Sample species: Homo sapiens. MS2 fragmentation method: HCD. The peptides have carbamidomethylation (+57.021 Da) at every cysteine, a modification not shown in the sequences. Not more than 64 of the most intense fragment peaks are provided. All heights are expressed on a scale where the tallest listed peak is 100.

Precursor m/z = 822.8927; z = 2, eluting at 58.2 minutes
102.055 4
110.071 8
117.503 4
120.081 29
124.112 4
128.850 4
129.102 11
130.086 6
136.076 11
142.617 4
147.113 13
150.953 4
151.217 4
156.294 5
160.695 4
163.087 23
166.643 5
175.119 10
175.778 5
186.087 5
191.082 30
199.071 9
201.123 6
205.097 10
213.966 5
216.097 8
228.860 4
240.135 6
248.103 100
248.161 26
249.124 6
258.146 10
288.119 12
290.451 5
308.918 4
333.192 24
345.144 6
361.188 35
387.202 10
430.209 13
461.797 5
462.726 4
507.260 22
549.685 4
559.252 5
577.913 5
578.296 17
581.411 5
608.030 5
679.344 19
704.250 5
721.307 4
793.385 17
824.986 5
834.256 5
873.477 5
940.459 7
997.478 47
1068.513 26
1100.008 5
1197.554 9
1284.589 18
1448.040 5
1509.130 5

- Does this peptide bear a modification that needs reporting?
  Yes, record carbamylation on the N-terminus.

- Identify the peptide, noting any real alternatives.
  {"(carb)-FGLSEAGFNTACVTK": 0.99}

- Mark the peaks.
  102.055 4 immonium E
110.071 8 ?
117.503 4 ?
120.081 29 immonium F
124.112 4 ?
128.850 4 ?
129.102 11 y1-H2O+
130.086 6 y1-NH3+
136.076 11 ?
142.617 4 ?
147.113 13 y1+
150.953 4 ?
151.217 4 ?
156.294 5 ?
160.695 4 ?
163.087 23 a1+
166.643 5 ?
175.119 10 ?
175.778 5 ?
186.087 5 ?
191.082 30 b1+
199.071 9 ?
201.123 6 internal-LS
205.097 10 internal-GF
213.966 5 ?
216.097 8 internal-NT
228.860 4 ?
240.135 6 internal-GLS-H2O
248.103 100 b2+
248.161 26 y2+
249.124 6 ?
258.146 10 internal-GLS
288.119 12 internal-SEA
290.451 5 ?
308.918 4 ?
333.192 24 a3+
345.144 6 internal-SEAG
361.188 35 b3+
387.202 10 ?
430.209 13 b4-H2O+
461.797 5 ?
462.726 4 ?
507.260 22 y4+
549.685 4 ?
559.252 5 b5-H2O+
577.913 5 ?
578.296 17 y5+
581.411 5 ?
608.030 5 ?
679.344 19 y6+
704.250 5 ?
721.307 4 ?
793.385 17 y7+
824.986 5 ?
834.256 5 ?
873.477 5 ?
940.459 7 y8+
997.478 47 y9+
1068.513 26 y10+
1100.008 5 ?
1197.554 9 y11+
1284.589 18 y12+
1448.040 5 ?
1509.130 5 ?

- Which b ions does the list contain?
  b1, b2 and b3.

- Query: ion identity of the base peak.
  The peak at m/z 248.103 comes from b2+, that is, the first 2 residues (FG), charge 1+.